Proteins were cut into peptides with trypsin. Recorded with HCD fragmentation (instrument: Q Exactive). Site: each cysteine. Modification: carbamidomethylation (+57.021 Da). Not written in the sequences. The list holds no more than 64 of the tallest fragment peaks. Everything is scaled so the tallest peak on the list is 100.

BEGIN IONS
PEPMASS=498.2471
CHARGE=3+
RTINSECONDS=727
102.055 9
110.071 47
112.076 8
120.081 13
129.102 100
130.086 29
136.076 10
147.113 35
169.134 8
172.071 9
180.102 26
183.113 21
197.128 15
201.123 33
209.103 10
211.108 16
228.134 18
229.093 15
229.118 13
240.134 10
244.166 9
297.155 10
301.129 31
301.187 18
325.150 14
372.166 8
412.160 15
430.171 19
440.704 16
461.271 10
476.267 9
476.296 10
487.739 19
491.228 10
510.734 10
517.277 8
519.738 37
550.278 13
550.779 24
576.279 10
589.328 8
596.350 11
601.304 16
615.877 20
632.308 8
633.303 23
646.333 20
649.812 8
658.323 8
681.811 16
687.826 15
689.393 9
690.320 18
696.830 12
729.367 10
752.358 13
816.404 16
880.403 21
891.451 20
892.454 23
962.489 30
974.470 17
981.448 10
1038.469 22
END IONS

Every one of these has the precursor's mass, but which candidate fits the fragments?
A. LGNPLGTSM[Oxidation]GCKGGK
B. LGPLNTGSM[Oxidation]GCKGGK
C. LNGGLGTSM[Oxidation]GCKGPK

It is C, LNGGLGTSM[Oxidation]GCKGPK.

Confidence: 99%
Peak labels: 147.113 (y1), 244.166 (y2), 301.187 (y3), 646.333 (y6), 880.403 (y8), 440.704 (y8 2+), 981.448 (y9), 491.228 (y9 2+), 1038.469 (y10), 519.738 (y10 2+), 576.279 (y11 2+), 633.303 (y13 2+), 690.320 (y14 2+), 228.134 (b2), 129.102 (y1-H2O), 130.086 (y1-NH3), 729.367 (y7-CH4SO), 816.404 (y8-CH4SO), 974.470 (y10-CH4SO), 487.739 (y10-CH4SO 2+), 510.734 (y10-H2O 2+), 601.304 (y13-CH4SO 2+), 658.323 (y14-CH4SO 2+), 681.811 (y14-NH3 2+), 211.108 (b2-NH3), 325.150 (b4-NH3), 229.093 (internal-NGG)